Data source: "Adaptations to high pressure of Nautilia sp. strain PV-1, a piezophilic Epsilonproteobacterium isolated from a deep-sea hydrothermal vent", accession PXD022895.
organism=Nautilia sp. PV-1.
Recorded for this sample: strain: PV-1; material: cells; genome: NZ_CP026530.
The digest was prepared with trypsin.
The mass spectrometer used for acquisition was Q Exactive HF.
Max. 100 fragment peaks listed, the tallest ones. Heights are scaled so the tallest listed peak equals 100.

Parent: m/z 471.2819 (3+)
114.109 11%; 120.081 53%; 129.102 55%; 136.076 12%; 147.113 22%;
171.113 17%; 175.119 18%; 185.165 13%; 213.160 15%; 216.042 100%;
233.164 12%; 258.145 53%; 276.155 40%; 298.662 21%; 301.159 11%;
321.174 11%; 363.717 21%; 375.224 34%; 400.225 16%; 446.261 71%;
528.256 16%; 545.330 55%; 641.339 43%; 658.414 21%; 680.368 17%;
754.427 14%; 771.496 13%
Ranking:
  KFHDLLLVAVEK [0.99]
Modifications: none
Molecular formula: C67H110N16O17
Explained intensity: 70%
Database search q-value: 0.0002
Neutral mass: 1410.824 Da
Peak identities:
| m/z | ion |
|---|---|
| 120.081 | F immonium |
| 129.102 | y(1)-H2O |
| 147.113 | y(1) |
| 171.113 | internal-VA |
| 185.165 | internal-LV-CO |
| 213.160 | internal-LV |
| 258.145 | y(2)-H2O |
| 276.155 | y(2) |
| 321.174 | b(5)^2 |
| 375.224 | y(3) |
| 446.261 | y(4) |
| 528.256 | b(4) |
| 545.330 | y(5) |
| 641.339 | b(5) |
| 658.414 | y(6) |
| 754.427 | b(6) |
| 771.496 | y(7) |